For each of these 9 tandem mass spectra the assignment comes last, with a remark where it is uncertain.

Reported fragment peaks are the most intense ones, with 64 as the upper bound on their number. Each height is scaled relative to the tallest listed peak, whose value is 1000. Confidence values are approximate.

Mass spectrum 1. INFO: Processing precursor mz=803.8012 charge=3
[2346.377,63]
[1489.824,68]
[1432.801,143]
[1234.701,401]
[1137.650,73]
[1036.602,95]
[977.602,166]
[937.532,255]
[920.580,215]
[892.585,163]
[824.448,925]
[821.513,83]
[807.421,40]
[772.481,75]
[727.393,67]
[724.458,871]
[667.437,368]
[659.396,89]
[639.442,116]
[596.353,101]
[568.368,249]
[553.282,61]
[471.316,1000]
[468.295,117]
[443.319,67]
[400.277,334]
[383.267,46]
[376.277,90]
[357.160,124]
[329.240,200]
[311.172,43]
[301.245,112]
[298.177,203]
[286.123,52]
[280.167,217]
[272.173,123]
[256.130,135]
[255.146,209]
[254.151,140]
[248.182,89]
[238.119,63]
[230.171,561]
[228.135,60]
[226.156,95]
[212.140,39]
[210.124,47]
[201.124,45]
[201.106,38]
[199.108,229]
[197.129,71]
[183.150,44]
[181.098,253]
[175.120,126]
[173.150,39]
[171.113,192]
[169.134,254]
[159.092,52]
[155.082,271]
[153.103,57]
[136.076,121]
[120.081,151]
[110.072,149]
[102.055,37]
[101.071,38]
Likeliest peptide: [TMT6plex]-VAAPVGPVGPTPTVLPMGAPVPR, 0.99
Annotation: 155.082 -> internal GP | 169.134 -> internal PV-CO | 171.113 -> internal PT-CO | 175.120 -> y1 | 181.098 -> internal PT-H2O | 197.129 -> internal PV | 199.108 -> internal PT | 201.124 -> internal TV | 230.171 -> intact tag | 238.119 -> internal GPT-H2O | 254.151 -> internal PVG | 255.146 -> y2-NH3 | 256.130 -> internal GPT | 272.173 -> y2 | 280.167 -> internal PTV-H2O | 286.123 -> internal PMG | 298.177 -> internal PTV | 301.245 -> a1 | 311.172 -> internal GPVG | 329.240 -> b1 | 357.160 -> internal PMGA | 400.277 -> b2 | 443.319 -> a3 | 468.295 -> y4 | 471.316 -> b3 | 553.282 -> internal PMGAPV | 568.368 -> b4 | 596.353 -> y6 | 639.442 -> a5 | 667.437 -> b5 | 724.458 -> b6 | 727.393 -> y7 | 807.421 -> y8-NH3 | 821.513 -> b7 | 824.448 -> y8 | 892.585 -> a8 | 920.580 -> b8 | 937.532 -> y9 | 977.602 -> b9 | 1036.602 -> y10 | 1137.650 -> y11 | 1234.701 -> y12 | 1432.801 -> y14 | 1489.824 -> y15

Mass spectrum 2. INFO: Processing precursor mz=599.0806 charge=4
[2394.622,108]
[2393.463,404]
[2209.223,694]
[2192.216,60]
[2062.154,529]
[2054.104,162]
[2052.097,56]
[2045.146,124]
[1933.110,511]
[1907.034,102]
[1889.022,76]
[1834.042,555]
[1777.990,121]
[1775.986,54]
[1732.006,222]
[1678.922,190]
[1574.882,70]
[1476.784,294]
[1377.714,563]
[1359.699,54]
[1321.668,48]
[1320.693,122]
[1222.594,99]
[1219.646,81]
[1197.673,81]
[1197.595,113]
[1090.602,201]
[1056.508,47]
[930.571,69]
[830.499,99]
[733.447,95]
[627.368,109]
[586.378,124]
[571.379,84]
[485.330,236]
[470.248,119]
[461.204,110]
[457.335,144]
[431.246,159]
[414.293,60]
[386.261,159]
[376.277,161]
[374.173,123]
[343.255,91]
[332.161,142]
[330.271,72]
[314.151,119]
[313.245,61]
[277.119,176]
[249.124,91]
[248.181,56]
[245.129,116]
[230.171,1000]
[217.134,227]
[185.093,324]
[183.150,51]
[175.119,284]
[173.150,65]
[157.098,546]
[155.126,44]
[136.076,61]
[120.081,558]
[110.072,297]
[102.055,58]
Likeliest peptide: SPFEVK[TMT6plex]VGTEC[Carbamidomethyl]GNQK[TMT6plex]VR, 0.99
Annotation: 102.055 -> E immonium | 120.081 -> F immonium | 157.098 -> a2 | 175.119 -> y1 | 185.093 -> b2 | 217.134 -> internal PF-CO | 230.171 -> intact tag | 245.129 -> internal PF | 249.124 -> internal FE-CO | 277.119 -> internal FE | 314.151 -> b3-H2O | 332.161 -> b3 | 374.173 -> internal PFE | 457.335 -> internal VK[TMT6plex] | 461.204 -> b4 | 586.378 -> internal EVK[TMT6plex] | 733.447 -> internal FEVK[TMT6plex] | 830.499 -> internal PFEVK[TMT6plex] | 930.571 -> y6 | 1090.602 -> y7 | 1219.646 -> y8 | 1320.693 -> y9 | 1359.699 -> y10-H2O | 1377.714 -> y10 | 1476.784 -> y11 | 1834.042 -> y12 | 1933.110 -> y13 | 2062.154 -> y14 | 2209.223 -> y15

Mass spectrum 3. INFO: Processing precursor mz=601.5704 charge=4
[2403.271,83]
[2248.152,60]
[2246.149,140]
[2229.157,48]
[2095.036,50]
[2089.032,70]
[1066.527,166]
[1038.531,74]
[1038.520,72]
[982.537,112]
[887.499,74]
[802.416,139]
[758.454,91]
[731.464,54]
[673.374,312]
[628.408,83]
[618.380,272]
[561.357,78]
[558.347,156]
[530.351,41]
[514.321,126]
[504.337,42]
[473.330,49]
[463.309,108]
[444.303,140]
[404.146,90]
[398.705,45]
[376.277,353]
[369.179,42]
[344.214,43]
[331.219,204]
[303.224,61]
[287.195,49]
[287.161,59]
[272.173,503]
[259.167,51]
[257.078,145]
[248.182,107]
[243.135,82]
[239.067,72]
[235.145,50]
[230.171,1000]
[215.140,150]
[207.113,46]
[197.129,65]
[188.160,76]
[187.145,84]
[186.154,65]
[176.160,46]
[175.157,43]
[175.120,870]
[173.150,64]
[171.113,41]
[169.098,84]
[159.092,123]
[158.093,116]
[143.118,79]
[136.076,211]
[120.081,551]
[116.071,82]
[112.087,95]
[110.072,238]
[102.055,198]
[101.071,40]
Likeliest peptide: [TMT6plex]-TLNDELEIIEGMK[TMT6plex]FDR + a sodium ion in place of a proton (+21.982 Da) (site open), 0.90
Annotation: 102.055 -> E immonium | 112.087 -> R-NH3 immonium | 120.081 -> F immonium | 158.093 -> y1-NH3 | 175.120 -> y1 | 230.171 -> intact tag | 303.224 -> a1 | 331.219 -> b1 | 444.303 -> b2 | 530.351 -> a3 | 558.347 -> b3 | 673.374 -> b4 | 802.416 -> b5 | 982.537 -> y6 | 1038.531 -> a7 | 1066.527 -> b7 | 2229.157 -> b15 | 2403.271 -> precursor

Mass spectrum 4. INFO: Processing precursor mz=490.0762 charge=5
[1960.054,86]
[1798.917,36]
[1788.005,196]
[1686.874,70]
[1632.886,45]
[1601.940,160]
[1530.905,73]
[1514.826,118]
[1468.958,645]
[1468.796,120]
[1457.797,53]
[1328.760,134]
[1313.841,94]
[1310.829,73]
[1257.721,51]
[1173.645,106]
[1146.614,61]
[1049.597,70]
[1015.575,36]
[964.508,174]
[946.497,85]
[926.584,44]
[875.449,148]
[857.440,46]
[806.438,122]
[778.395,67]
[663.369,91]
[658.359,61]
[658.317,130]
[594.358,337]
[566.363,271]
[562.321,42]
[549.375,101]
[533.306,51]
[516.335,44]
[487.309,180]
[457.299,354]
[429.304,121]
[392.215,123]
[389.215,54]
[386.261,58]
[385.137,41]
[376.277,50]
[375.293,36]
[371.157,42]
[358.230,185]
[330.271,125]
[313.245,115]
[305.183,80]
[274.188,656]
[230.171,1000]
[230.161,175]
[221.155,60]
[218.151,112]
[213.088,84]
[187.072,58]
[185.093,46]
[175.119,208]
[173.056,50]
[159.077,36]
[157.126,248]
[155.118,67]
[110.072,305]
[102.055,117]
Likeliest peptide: K[TMT6plex]EGDGEAK[TMT6plex]SAK[TMT6plex]PGDDVR, 0.50 or [TMT6plex]-KEGDGEAK[TMT6plex]SAK[TMT6plex]PGDDVR, 0.45
The doubt is over which residue is modified.
Annotation, taking the likeliest candidate: 102.055 -> E immonium | 175.119 -> y1 | 230.171 -> intact tag | 274.188 -> y2 | 330.271 -> a1 | 385.137 -> internal PGDD | 389.215 -> y3 | 487.309 -> b2 | 516.335 -> a3 | 658.317 -> y6 | 1015.575 -> y7 | 1173.645 -> y9 | 1530.905 -> y10 | 1601.940 -> y11 | 1788.005 -> y13 | 1960.054 -> y15

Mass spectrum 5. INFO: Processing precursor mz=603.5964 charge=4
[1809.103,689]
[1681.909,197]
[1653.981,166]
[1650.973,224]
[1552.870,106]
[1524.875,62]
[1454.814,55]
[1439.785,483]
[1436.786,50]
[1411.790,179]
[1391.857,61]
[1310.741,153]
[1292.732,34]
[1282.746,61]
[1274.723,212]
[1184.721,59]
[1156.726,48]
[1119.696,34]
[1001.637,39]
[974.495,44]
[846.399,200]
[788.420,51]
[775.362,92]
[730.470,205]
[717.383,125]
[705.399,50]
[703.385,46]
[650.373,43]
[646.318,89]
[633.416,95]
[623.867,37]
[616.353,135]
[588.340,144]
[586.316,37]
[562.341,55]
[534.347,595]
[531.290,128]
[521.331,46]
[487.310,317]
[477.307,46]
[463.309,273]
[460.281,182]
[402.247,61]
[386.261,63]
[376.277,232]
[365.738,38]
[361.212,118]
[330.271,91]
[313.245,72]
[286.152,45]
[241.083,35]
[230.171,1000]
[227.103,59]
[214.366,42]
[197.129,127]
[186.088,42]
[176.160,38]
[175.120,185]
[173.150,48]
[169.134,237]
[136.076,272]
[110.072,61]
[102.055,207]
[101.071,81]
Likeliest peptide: K[TMT6plex]EESSYK[TMT6plex]EIEPVASK[TMT6plex], 0.90 or [TMT6plex]-KEESSYK[TMT6plex]EIEPVASK[TMT6plex], 0.05
The doubt is over which residue is modified.
Annotation, taking the likeliest candidate: 102.055 -> E immonium | 136.076 -> Y immonium | 230.171 -> intact tag | 330.271 -> a1 | 365.738 -> y5++ | 376.277 -> y1 | 463.309 -> y2 | 487.310 -> b2 | 534.347 -> y3 | 616.353 -> b3 | 633.416 -> y4 | 650.373 -> internal YK[TMT6plex]E | 703.385 -> b4 | 730.470 -> y5 | 1282.746 -> a7 | 1292.732 -> b7-H2O | 1310.741 -> b7 | 1411.790 -> a8 | 1439.785 -> b8 | 1524.875 -> a9 | 1552.870 -> b9 | 1681.909 -> b10

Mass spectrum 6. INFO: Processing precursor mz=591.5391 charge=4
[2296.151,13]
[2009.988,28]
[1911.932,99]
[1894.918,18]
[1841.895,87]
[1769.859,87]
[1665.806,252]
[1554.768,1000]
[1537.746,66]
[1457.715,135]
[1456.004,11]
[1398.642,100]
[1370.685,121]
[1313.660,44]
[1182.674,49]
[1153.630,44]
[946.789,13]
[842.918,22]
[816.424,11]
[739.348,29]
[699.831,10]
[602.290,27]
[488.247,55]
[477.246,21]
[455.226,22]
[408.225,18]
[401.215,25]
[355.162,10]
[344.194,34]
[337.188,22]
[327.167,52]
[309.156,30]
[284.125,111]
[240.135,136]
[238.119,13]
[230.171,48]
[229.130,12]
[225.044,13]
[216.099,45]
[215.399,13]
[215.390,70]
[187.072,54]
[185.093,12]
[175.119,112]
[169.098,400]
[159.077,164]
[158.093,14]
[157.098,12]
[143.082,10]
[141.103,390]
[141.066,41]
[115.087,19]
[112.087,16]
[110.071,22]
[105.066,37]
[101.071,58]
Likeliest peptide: DAPAPAASQPSGC[Carbamidomethyl]GK[TMT6plex]HNSPER, 0.99
Annotation: 101.071 -> Q immonium | 110.071 -> H immonium | 112.087 -> R-NH3 immonium | 115.087 -> internal AA-CO | 141.103 -> internal AP-CO | 143.082 -> internal AA | 157.098 -> internal PS-CO | 158.093 -> y1-NH3 | 159.077 -> a2 | 169.098 -> internal AP | 175.119 -> y1 | 185.093 -> internal PS | 187.072 -> b2 | 216.099 -> internal SQ | 230.171 -> intact tag | 240.135 -> internal APA | 284.125 -> b3 | 327.167 -> a4 | 337.188 -> internal APAP | 355.162 -> b4 | 401.215 -> y3 | 408.225 -> internal PAPAA | 455.226 -> internal PAASQ | 488.247 -> y4 | 602.290 -> y5 | 739.348 -> y6 | 816.424 -> internal PSGC[Carbamidomethyl]GK[TMT6plex] | 1153.630 -> y8 | 1313.660 -> y9 | 1370.685 -> y10 | 1457.715 -> y11 | 1537.746 -> y12-NH3 | 1554.768 -> y12 | 1665.806 -> y13-NH3 | 1769.859 -> y14 | 1894.918 -> y16-NH3 | 1911.932 -> y16

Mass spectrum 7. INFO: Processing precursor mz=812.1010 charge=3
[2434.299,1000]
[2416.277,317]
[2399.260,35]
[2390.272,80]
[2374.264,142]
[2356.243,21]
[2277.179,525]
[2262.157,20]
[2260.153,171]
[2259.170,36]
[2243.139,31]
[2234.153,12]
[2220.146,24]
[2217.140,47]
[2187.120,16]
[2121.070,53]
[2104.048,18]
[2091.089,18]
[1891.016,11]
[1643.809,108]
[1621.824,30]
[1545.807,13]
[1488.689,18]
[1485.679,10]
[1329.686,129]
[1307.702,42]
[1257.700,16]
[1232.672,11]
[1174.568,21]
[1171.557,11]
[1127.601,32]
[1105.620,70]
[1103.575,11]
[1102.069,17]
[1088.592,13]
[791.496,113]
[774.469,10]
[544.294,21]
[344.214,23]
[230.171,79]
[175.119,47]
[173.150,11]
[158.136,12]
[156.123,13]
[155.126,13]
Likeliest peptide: [TMT6plex]-NAEQYK[TMT6plex]DQADK[TMT6plex]ASTR + a sodium ion in place of a proton (+21.982 Da) (site open), 0.40
Annotation: 175.119 -> y1 | 230.171 -> intact tag | 344.214 -> b1 | 544.294 -> b3 | 774.469 -> y5-NH3 | 791.496 -> y5 | 1088.592 -> y8-NH3 | 1105.620 -> y8 | 1329.686 -> b7 | 1643.809 -> b10 | 1891.016 -> y12 | 2091.089 -> y14 | 2434.299 -> precursor

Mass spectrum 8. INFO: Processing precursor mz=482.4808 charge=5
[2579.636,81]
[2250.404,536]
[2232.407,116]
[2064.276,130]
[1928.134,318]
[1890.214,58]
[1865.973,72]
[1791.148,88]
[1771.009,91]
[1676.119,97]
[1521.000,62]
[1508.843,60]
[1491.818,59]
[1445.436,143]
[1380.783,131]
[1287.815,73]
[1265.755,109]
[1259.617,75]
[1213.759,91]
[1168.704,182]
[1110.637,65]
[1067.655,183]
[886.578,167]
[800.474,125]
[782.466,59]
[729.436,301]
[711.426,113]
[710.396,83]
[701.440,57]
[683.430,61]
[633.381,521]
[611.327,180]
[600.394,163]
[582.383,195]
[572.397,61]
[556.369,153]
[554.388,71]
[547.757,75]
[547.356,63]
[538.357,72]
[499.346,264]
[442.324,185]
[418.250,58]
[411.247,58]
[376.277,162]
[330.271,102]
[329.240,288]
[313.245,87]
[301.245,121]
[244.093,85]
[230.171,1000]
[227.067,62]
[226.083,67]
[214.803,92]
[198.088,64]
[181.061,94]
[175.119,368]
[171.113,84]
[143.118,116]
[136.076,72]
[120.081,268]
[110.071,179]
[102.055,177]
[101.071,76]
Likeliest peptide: [TMT6plex]-VLGTEAVQDPTK[TMT6plex]VEAHVR with an M+1 precursor, 0.99
Annotation: 101.071 -> Q immonium | 102.055 -> E immonium | 110.071 -> H immonium | 143.118 -> internal LG-CO | 171.113 -> internal LG | 175.119 -> y1 | 230.171 -> intact tag | 244.093 -> internal QD | 301.245 -> a1 | 329.240 -> b1 | 411.247 -> y3 | 442.324 -> b2 | 499.346 -> b3 | 538.357 -> internal PTK[TMT6plex]-H2O | 556.369 -> internal PTK[TMT6plex] | 572.397 -> a4 | 582.383 -> b4-H2O | 600.394 -> b4 | 611.327 -> y5 | 633.381 -> y9++ | 701.440 -> a5 | 710.396 -> y6 | 711.426 -> b5-H2O | 729.436 -> b5 | 782.466 -> b6-H2O | 800.474 -> b6 | 1067.655 -> y7 | 1168.704 -> y8 | 1265.755 -> y9 | 1380.783 -> y10 | 1491.818 -> y11-NH3 | 1508.843 -> y11

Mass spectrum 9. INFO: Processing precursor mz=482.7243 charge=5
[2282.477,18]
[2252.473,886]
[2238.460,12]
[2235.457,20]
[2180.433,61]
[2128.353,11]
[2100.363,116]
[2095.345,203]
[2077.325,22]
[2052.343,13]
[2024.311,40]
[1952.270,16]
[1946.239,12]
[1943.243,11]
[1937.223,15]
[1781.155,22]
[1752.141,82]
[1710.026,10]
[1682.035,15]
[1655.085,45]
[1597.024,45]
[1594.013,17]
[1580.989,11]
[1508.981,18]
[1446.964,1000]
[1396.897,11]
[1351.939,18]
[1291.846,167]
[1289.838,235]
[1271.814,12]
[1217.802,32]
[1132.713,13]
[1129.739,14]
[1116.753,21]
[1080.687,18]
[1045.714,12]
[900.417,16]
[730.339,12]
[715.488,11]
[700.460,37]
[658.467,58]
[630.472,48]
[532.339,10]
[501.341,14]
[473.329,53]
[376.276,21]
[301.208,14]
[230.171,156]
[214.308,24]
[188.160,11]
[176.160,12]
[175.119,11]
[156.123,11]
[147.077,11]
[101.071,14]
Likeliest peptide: [TMT6plex]-AK[TMT6plex]PPAK[TMT6plex]VEAK[TMT6plex]PK[TMT6plex], 0.90
Annotation: 230.171 -> intact tag | 301.208 -> b1 | 376.276 -> y1 | 473.329 -> y2 | 630.472 -> a2 | 658.467 -> b2 | 1129.739 -> y6 | 1508.981 -> b8 | 1655.085 -> y9 | 1752.141 -> y10

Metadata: Source organism: Homo sapiens. The digest was prepared with trypsin. The peptides were measured on Q Exactive HF-X. Multiply charged fragments may be listed at their singly charged m/z, since the data were charge-deconvoluted.